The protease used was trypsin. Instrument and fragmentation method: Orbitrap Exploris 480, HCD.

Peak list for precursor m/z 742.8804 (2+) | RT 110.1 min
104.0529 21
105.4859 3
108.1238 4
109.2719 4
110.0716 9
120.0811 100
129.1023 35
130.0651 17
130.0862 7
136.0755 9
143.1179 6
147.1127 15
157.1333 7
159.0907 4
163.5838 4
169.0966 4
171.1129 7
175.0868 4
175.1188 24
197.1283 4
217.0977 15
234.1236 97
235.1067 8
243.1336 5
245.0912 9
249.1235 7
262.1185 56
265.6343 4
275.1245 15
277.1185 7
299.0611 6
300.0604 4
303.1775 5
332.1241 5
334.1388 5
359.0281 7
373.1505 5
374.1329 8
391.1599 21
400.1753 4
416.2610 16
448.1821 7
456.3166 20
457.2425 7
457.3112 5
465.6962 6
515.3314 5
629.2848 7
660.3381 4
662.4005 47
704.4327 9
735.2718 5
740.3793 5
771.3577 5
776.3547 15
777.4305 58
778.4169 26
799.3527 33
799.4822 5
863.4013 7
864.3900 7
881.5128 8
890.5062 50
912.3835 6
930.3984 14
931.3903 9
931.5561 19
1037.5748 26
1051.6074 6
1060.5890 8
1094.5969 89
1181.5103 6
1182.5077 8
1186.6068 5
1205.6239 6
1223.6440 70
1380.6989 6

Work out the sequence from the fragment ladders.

The precursor ion at m/z 742.8804 carries charge 2+, so its neutral mass is 1483.746 Da.

From the C-terminus, the y series, with water plus one proton (19.018) as its origin:
y1 175.1188: +156.1010 = R
y2 303.1775: +128.0587 = Q
y3 416.2610: +113.0835 = L/I
y4 515.3314: +99.0704 = V
y5 662.4005: +147.0691 = F
y6 777.4305: +115.0300 = D
y7 890.5062: +113.0757 = L/I
y8 1037.5748: +147.0686 = F
y9 1094.5969: +57.0221 = G
y10 1223.6440: +129.0471 = E
What is left from the last y ion to MH+: 261.11 = maybe F + N; order not shown

b series | from N-terminus | start H+ (1.007):
b2 262.1185: +261.1112 = maybe F + N; order not shown
b3 391.1599: +129.0414 = E
b4 448.1821: +57.0222 = G

That gives <261.1112>EGFLDFVLQR; these steps do not settle the rest. Any L could be I.

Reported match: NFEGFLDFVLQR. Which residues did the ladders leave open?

NF accounts for the 261.1112 gap (calc. 261.111).
The whole peptide comes to 1483.746 Da, against 1483.746 measured.

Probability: 99%
Peak annotations:
120.0811	F immonium
175.1188	y1
234.1236	a2
245.0912	b2-NH3
249.1235	FE-CO internal
262.1185	b2
277.1185	FE internal
303.1775	y2
334.1388	FEG internal
373.1505	b3-H2O
374.1329	b3-NH3
391.1599	b3
416.2610	y3
448.1821	b4
515.3314	y4
662.4005	y5
777.4305	y6
890.5062	y7
1037.5748	y8
1094.5969	y9
1205.6239	y10-H2O
1223.6440	y10